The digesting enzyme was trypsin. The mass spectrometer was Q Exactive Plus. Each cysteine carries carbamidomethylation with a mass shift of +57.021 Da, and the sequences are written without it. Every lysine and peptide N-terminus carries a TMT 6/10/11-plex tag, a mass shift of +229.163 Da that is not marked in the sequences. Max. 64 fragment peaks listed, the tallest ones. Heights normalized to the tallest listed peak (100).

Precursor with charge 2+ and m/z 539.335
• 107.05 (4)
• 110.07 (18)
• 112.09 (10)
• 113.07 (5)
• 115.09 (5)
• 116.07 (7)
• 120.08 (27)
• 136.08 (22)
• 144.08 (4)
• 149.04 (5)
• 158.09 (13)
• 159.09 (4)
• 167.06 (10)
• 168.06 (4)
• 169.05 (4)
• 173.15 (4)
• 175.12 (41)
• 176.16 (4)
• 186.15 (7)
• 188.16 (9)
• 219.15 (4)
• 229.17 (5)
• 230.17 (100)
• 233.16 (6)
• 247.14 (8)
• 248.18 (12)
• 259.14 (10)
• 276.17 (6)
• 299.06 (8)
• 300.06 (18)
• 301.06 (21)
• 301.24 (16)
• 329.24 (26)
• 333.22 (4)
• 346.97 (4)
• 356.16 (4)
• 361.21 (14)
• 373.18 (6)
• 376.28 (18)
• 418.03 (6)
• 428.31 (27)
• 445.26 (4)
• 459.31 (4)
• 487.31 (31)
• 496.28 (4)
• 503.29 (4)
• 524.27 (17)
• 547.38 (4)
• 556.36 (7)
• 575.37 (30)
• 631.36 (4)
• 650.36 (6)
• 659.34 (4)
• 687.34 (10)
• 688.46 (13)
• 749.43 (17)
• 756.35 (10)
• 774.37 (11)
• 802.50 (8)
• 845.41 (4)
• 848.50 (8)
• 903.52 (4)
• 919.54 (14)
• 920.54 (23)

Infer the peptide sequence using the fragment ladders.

Since the precursor at m/z 539.335 has charge 2+, its neutral mass is 1076.655 Da.

y series read C-terminus first; origin at water plus a proton (19.018):
y1 175.12: +156.10 = R
y2 276.17: +101.05 = T
y4 503.29: +227.12 = possibly A + R, or L/I + N, or Q + V (order not shown)
y5 650.36: +147.07 = F
y6 749.43: +99.07 = V
Final y -> MH+: 328.23 = V with the terminal +229.16

The b ions, taken from the N-terminus, build up from a proton (1.007):
b1 329.24: +328.23 = V with the terminal +229.16
b2 428.31: +99.07 = V
b3 575.37: +147.06 = F
b4 688.46: +113.09 = L/I
b5 802.50: +114.04 = N
Step from the final b ion to the whole peptide (MH+ - H2O): 257.15 = possibly R + T (order not shown)

Calculated mass 1076.655 Da; matched peptide VVFLNTR. Note that the steps do not separate L from I.

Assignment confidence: secure, 99%
Labelled peaks:
m/z 230.17: whole tag
m/z 175.12: y1
m/z 575.37: b3
m/z 428.31: b2
m/z 120.08: imm. F
m/z 329.24: b1
m/z 749.43: y6
m/z 301.24: a1
m/z 158.09: y1-NH3
m/z 688.46: b4
m/z 112.09: imm. R-NH3
m/z 259.14: y2-NH3
m/z 802.50: b5
m/z 276.17: y2
m/z 373.18: y3-NH3
m/z 650.36: y5
m/z 503.29: y4
m/z 547.38: a3